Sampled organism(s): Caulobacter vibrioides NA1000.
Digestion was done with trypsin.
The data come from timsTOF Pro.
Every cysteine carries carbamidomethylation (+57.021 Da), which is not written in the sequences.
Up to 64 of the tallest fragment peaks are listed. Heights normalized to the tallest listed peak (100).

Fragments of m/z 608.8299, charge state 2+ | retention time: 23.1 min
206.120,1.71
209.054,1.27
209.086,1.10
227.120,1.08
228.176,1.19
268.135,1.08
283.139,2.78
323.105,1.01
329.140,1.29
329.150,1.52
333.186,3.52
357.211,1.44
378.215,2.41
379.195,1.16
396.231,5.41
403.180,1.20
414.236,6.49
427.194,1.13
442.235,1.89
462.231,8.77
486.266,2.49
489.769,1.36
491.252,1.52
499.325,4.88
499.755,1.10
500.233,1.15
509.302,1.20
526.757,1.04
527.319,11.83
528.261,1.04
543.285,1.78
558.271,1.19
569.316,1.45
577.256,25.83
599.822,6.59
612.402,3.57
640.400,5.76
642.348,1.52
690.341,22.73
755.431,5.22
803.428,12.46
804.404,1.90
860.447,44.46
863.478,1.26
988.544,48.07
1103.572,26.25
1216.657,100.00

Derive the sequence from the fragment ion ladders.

From precursor m/z 608.8299 and charge 2+, the neutral mass comes to 1215.645 Da.

y ions, from the C-terminus, starting at water plus a proton (19.018):
y? 333.186: +314.168 = possibly K + W
y? 462.231: +129.045 = E
y? 577.256: +115.025 = D
y? 690.341: +113.085 = L/I
y? 803.428: +113.087 = L/I
y? 860.447: +57.019 = G
y? 988.544: +128.097 = K
y? 1103.572: +115.028 = D
Remainder from the last y ion to MH+: 113.08 = L/I

b ladder, starting at 1.007 for a proton, read from the N-terminus:
b? 357.211: +356.204 = an unassigned stretch
b? 414.236: +57.025 = G
b? 527.319: +113.083 = L/I
b? 640.400: +113.081 = L/I
b? 755.431: +115.031 = D

What the steps support is LDKGLLDE[gap 314.168]; they leave the rest open. L = Leu or Ile.

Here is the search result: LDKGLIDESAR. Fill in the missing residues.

SAR weighs 314.170, for the gap of 314.168.
The whole peptide comes to 1215.646 Da, against 1215.645 measured.

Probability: 99%
Fragment matches: y3 at 333.186; b3 at 357.211; b7^2 at 378.215; b4-H2O at 396.231; b4 at 414.236; y4 at 462.231; y9-NH3^2 at 486.266; a5 at 499.325; b5-H2O at 509.302; b5 at 527.319; y10-H2O^2 at 543.285; y5 at 577.256; precursor-H2O^2 at 599.822; b6 at 640.400; y6 at 690.341; b7 at 755.431; y7 at 803.428; y8 at 860.447; y9 at 988.544; y10 at 1103.572; precursor at 1216.657